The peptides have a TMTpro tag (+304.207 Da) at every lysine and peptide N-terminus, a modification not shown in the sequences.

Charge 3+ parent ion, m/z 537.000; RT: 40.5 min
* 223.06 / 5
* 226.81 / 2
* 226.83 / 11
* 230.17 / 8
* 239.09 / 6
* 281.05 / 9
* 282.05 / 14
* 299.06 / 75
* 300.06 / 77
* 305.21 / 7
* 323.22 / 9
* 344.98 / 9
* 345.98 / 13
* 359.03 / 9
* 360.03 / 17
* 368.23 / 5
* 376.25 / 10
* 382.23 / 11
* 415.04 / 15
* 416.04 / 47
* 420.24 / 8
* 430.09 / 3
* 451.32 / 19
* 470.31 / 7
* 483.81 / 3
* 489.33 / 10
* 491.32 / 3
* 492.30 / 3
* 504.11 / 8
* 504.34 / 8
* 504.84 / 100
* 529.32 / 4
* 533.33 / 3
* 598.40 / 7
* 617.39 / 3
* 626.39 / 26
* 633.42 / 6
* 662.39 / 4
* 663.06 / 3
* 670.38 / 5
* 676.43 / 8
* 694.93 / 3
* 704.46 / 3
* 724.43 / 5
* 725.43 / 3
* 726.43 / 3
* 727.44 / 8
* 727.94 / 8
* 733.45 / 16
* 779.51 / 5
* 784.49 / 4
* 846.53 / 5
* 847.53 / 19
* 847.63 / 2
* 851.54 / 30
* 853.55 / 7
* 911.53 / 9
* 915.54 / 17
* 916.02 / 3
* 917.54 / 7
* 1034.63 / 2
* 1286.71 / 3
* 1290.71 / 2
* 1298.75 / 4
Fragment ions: tag ion 305.21; b1 376.25; b4++ 382.23; y1 451.32; b2 489.33; y6++ 492.30; a3 598.40; b3 626.39; y3 676.43; y4 733.45; y5 846.53
Peptide call: ALHHLGPQK - very high
Backbone bonds with an ion: 7 of 8
Precursor neutral mass: 1607.978 Da

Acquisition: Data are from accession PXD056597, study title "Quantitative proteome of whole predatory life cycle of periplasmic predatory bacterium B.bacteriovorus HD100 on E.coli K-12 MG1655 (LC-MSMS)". The sample under study is from Bdellovibrio bacteriovorus HD100. Experimental condition: strain: HD100 and K-12 MG1655; material: cell pellet; genotype: wild type; medium: Ca/HEPES buffer. Proteins were digested with trypsin. Run on Orbitrap Fusion Lumos.